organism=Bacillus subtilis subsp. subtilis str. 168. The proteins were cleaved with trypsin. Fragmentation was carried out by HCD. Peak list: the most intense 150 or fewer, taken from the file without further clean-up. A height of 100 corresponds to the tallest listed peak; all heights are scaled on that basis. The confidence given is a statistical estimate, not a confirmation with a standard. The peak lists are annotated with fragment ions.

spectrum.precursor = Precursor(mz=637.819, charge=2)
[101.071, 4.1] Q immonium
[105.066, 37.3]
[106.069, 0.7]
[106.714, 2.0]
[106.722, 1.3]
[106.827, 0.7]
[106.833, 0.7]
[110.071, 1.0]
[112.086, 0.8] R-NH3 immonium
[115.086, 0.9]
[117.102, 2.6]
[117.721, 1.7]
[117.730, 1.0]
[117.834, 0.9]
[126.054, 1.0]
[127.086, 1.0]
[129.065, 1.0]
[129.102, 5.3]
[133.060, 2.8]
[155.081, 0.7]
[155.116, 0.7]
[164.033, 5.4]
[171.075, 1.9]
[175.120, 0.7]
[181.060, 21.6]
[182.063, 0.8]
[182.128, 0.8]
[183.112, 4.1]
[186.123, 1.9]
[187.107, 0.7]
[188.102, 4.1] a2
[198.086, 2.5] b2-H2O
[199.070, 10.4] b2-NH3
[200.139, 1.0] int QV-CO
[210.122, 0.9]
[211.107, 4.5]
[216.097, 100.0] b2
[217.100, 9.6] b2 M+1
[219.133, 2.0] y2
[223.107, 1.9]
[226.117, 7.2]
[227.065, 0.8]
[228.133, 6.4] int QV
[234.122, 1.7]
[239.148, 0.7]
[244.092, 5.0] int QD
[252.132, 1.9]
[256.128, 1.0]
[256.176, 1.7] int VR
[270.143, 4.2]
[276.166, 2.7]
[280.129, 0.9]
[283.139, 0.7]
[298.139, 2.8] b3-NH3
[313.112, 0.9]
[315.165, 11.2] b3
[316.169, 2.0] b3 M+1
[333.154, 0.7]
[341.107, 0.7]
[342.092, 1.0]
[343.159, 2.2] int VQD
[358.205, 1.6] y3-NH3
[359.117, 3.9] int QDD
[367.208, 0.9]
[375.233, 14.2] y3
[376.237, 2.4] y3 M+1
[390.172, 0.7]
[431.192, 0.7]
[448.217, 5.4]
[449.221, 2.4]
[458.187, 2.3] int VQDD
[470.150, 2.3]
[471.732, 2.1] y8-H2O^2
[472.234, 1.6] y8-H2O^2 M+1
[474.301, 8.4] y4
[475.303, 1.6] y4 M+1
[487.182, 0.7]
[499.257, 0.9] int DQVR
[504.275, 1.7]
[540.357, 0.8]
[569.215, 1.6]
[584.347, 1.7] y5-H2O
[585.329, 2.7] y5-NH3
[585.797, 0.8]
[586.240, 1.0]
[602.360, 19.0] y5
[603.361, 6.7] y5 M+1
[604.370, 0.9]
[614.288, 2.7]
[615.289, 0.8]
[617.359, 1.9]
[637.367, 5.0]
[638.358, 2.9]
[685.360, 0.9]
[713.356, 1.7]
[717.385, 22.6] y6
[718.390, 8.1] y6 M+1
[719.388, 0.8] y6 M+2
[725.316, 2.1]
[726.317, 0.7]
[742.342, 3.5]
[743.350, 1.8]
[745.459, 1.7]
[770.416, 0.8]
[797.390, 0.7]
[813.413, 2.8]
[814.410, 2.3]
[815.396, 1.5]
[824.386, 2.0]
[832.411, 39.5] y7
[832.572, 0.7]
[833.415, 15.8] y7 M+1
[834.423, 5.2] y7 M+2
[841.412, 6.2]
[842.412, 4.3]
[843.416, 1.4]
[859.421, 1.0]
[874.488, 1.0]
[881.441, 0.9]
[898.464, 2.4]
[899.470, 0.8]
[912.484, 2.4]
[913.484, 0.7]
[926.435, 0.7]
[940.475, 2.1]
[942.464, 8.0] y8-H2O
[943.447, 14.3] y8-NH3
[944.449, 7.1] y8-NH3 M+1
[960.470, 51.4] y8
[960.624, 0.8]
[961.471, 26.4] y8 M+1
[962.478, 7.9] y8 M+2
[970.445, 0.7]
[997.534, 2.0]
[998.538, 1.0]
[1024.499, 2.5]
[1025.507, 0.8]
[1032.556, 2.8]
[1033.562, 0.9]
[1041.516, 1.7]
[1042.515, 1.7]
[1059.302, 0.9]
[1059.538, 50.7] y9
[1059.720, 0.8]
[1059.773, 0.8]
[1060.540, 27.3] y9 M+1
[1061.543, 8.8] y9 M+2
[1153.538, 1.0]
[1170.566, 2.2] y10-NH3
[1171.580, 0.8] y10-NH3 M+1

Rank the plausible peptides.
SQVQDDQVRVT, probability 0.99

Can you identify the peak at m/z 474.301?
Identity of m/z 474.301: y4 - the last 4 residues (VRVT), charge 1+.

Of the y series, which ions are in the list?
y2, y3, y4, y5, y6, y7, y8 and y9.

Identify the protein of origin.
Nucleotide-binding protein BSU11020 (yitK, O06746), residues 124 to 134.